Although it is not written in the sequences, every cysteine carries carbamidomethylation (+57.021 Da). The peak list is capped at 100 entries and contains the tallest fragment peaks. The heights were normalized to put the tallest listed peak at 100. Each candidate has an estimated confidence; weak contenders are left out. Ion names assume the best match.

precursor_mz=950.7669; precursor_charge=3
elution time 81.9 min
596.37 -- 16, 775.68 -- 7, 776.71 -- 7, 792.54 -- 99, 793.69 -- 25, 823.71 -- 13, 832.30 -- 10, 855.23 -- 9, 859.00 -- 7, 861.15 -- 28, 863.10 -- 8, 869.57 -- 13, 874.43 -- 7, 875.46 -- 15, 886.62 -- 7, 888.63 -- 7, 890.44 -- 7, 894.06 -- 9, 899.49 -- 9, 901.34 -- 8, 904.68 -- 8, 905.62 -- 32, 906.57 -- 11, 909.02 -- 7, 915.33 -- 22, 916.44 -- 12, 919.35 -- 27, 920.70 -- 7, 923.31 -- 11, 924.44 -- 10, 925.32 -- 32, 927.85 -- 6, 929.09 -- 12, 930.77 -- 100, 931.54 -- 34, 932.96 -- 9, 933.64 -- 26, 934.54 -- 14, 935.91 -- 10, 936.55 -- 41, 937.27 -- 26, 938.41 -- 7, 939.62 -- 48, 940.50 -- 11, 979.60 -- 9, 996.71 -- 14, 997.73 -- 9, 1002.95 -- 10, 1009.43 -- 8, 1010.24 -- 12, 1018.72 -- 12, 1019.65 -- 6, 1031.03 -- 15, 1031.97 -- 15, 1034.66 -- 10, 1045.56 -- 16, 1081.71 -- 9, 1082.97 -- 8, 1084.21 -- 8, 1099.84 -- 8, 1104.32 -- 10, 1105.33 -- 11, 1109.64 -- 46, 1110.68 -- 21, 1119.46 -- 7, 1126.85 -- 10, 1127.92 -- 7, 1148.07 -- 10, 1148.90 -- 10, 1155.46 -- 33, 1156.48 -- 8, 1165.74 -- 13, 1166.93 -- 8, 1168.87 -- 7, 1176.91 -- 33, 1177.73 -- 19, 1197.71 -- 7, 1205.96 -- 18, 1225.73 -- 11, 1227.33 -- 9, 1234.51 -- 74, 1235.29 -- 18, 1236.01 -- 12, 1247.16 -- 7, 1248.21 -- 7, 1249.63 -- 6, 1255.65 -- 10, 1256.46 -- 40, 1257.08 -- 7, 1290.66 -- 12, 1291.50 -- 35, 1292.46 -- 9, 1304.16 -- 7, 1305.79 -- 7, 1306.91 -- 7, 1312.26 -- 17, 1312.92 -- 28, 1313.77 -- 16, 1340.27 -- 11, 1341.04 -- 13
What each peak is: y7 (874.43), y16^2+ (1031.03), y18^2+ +SF (1148.07), y19^2+ +G (1176.91), y20^2+ +T (1227.33), y21^2+ +G (1255.65), y22^2+ +I (1312.26), b10 or y8 (1034.66)
Proposed peptide: QVIGTGSFFPK(+43.01)GEDFYCVTCHETK
Estimated probability: 0.35
Neutral mass: 2849.279 Da

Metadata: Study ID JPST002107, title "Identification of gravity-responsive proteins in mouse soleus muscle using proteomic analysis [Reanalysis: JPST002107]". This one is from Mus musculus. Sample details: strain: C57BL/6J; material: soleus muscle; treatment: hypergravity. The digestion used trypsin. The mass spectrometer used for acquisition was LTQ Orbitrap Elite. Fragment tolerance: 0.5 m/z.